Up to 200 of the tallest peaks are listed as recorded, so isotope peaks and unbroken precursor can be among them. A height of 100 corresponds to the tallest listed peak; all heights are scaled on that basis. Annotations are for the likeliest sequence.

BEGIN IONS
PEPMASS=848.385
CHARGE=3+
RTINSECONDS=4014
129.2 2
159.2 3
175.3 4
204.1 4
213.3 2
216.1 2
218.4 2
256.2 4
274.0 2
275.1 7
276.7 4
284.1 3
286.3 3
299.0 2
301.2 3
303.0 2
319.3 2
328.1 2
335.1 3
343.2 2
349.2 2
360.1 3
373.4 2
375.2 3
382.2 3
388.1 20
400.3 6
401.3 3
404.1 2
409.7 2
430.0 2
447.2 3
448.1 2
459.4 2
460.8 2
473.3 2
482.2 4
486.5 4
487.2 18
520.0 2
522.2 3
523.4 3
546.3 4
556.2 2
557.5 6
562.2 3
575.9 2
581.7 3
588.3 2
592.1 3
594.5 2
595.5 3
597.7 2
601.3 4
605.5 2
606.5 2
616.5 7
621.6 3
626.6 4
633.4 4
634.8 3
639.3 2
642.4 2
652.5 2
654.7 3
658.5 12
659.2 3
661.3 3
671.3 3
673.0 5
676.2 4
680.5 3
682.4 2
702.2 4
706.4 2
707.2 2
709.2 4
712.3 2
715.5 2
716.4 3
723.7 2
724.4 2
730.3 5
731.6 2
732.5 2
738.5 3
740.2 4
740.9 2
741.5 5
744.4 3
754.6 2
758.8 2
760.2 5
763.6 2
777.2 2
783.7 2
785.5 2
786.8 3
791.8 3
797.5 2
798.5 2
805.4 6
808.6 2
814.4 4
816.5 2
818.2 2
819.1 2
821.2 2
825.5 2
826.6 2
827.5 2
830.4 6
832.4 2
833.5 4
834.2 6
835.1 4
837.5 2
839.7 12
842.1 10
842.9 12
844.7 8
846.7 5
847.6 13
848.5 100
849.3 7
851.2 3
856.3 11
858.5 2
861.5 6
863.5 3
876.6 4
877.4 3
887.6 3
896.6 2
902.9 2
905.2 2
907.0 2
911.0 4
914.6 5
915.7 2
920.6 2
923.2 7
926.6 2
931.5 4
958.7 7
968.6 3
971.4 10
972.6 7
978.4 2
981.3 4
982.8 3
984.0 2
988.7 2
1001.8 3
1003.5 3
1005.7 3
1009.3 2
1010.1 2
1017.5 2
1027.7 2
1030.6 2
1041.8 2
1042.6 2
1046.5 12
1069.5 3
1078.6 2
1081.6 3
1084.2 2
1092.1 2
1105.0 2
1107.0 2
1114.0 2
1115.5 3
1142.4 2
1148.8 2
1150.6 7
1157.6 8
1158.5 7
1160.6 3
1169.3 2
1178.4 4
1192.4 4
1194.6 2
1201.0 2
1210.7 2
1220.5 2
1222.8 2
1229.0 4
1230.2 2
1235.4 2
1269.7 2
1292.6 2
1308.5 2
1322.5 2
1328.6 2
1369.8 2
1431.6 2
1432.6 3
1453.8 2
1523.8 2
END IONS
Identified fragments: nothing assigned
Shortlist: not identified

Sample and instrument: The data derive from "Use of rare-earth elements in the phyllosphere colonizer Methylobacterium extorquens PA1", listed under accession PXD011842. The origin of the sample is Methylorubrum extorquens PA1. Conditions of this sample: strain: PA1; material: bacterial cells; setting: in planta (Arabidopsis thaliana phyllosphere). The sample was digested using trypsin. Acquisition: HCD on Orbitrap Fusion. Fragment masses are of low resolution, good to about 0.5 m/z.